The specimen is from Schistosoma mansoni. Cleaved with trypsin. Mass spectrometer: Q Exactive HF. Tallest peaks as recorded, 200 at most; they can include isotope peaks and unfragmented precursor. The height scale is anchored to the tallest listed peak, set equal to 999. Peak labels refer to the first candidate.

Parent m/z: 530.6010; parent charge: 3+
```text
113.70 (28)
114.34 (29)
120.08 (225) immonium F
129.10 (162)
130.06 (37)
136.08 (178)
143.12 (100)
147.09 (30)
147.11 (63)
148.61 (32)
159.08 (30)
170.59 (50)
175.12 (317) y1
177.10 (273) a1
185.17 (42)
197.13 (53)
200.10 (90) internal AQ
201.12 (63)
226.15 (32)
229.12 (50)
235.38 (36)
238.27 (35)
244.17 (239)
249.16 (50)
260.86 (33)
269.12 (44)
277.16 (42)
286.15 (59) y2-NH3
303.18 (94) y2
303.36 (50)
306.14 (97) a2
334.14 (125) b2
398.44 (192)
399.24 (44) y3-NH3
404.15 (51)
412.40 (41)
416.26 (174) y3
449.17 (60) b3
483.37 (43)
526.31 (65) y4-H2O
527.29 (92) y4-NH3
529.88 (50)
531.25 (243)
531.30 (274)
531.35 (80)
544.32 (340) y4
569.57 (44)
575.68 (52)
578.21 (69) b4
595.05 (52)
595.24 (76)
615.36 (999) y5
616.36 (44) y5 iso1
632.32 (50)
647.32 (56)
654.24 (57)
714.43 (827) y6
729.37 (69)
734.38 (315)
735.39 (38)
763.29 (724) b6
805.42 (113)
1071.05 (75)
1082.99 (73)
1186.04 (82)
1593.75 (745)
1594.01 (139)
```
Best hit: [Carbamidomethyl]-FEDEQGLVAQLQR (confidence 0.75)